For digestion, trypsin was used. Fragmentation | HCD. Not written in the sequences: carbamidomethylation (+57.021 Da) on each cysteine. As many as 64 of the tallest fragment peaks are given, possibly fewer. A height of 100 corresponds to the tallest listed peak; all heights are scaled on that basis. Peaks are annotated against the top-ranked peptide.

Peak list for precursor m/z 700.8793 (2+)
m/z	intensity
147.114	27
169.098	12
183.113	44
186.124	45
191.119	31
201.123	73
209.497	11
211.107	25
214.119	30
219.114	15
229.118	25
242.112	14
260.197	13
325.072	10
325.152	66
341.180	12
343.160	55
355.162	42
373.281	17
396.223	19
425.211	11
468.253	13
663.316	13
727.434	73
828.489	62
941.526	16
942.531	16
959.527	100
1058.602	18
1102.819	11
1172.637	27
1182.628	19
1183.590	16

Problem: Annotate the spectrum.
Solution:
147.114	y1
260.197	y2
373.281	y3
727.434	y6
828.489	y7
959.527	y8
1058.602	y9
1172.637	y10
229.118	b2
343.160	b3
941.526	y8-H2O
211.107	b2-H2O
325.152	b3-H2O
425.211	b4-NH3
201.123	a2
186.124	int. VN-CO
214.119	int. VN
355.162	int. PEQ
942.531	y8-H2O isotope

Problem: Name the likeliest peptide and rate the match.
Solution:
- EVNVMTPEQILK - 99%

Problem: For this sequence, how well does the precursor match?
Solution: Computed m/z 700.8763, giving +4.2 ppm error.

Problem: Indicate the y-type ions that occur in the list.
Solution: y1, y2, y3, y6, y7, y8, y9 and y10.